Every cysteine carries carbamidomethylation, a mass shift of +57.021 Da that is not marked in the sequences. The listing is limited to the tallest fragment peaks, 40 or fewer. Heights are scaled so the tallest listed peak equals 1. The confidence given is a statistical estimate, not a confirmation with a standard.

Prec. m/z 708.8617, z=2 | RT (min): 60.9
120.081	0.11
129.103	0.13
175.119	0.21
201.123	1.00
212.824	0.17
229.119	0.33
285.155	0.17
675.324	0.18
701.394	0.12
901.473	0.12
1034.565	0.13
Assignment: DIESALLYAHER, strong
PTMs: none
Calculated mass: 1415.7045 Da
Precursor error: +3.1 ppm
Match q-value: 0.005
Measured neutral mass: 1415.709 Da
Ion assignments:
175.119	y1
201.123	a2
229.119	b2
675.324	y5
901.473	y7

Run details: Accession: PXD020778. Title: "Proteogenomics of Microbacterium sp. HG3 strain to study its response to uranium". This sample is of Microbacterium sp. origin. Sample conditions: strain: HG3. Enzyme used for proteolysis: trypsin. Spectrometer: Q Exactive HF.